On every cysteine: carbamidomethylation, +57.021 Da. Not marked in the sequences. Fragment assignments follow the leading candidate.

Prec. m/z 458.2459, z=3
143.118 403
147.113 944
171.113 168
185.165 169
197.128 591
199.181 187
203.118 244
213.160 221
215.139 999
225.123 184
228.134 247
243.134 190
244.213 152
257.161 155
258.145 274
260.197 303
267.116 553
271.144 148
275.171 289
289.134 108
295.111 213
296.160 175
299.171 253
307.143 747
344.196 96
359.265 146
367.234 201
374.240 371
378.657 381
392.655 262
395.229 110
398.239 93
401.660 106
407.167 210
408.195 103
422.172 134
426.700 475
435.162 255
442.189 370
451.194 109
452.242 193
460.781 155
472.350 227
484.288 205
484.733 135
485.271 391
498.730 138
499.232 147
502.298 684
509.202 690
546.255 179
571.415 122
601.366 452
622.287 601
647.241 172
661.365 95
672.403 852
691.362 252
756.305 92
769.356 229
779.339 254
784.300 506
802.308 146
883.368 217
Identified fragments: 147.113 y1 | 260.197 y2 | 359.265 y3 | 472.350 y4 | 571.415 y5 | 460.781 y8(2+) | 802.308 b7 | 401.660 b7(2+) | 451.194 b8(2+) | 435.162 b4-H2O | 647.241 b6-H2O | 784.300 b7-H2O | 392.655 b7-H2O(2+) | 883.368 b8-H2O | 442.189 b8-H2O(2+) | 498.730 b9-H2O(2+) | 452.242 parent-H2O(3+) | 661.365 int PDHVIV | 499.232 b9-H2O(2+) isotope
Peptide call: EGEHPDHVIVIK
Estimated confidence: 0.99
Elemental formula: C61H97N17O19 | Theoretical neutral mass: 1371.7147 Da | Matched intensity: 25% | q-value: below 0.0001
Another precursor seems to contribute: M[Oxidation]FLSDCK/2 at m/z 458.70, with 295.111 b2 | 307.143 y2 | 408.195 b3 | 422.172 y3 | 509.202 y4 | 622.287 y5 | 769.356 y6

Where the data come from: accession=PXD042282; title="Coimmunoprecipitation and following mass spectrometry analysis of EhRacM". The sample was prepared from Entamoeba histolytica HM-1:IMSS. The study asks which proteins bind the Rho small GTPase EhRacM, a negative regulator of macropinocytosis in Entamoeba histolytica. HA-tagged EhRacM and an empty HA vector (mock) were expressed in trophozoites, crosslinked, and immunoprecipitated with anti-HA. Three independent co-IP pairs were analysed by shotgun proteomics. Recorded for this sample: strain: HM-1:IMSS; material: trophozoites; genotype: empty vector (pEhEx-HA mock); treatment: DSP crosslinking; medium: BIS medium; extract: anti-HA co-immunoprecipitation eluate. Enzyme used for proteolysis: trypsin. The data come from Orbitrap Fusion Lumos.